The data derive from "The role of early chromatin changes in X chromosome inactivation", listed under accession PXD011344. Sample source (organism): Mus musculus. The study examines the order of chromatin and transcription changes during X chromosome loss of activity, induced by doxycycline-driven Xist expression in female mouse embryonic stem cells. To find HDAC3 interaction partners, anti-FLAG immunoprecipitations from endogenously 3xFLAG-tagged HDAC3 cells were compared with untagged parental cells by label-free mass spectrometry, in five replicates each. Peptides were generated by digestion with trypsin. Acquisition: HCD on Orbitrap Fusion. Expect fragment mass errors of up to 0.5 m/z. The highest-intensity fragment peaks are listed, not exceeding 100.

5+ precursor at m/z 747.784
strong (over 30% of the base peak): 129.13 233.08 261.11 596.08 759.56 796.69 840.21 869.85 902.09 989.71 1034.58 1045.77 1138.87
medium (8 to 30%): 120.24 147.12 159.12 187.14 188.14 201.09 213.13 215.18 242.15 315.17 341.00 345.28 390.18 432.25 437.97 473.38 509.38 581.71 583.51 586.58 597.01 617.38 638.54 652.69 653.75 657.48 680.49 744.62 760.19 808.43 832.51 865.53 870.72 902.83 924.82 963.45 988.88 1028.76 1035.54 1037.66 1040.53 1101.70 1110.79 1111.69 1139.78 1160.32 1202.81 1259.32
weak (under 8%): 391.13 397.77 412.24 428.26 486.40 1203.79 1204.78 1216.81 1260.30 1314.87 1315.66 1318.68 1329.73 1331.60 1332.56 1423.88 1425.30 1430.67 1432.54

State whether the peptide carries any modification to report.
No, nothing to report.

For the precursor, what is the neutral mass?
The expression (m/z − 1.00728) × 5 evaluates to 3733.884 Da.

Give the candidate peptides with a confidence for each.
MEEVQKEASSVLQWLESKEEVLKAMDATLSPTK (confidence 99%)

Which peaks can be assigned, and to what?
y1-H2O at 129.13, y1 at 147.12, imm. W at 159.12, a2 at 233.08, b2 at 261.11, y3 at 345.28, b3 at 390.18, y4 at 432.25, b7++ at 437.97, b8++ at 473.38, b5 at 617.38, y12++ at 638.54, y20+++ at 759.56, y8 at 832.51, y22+++ at 840.21, y24+++ at 902.09, y17++ or b24+++ at 924.82, y9 at 963.45, y10 at 1034.58, y10 isotope at 1035.54, y28+++ at 1040.53, y19++ at 1045.77, y20++ at 1138.87, y21++ at 1202.81, y22++ at 1259.32, b12 at 1331.60

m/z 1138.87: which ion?
Assignment for m/z 1138.87: y20++, i.e. the last 20 residues (WLESKEEVLKAMDATLSPTK), charge 2+.

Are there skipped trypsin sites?
Missed cleavage count: 3; located after K6, K18 and K23.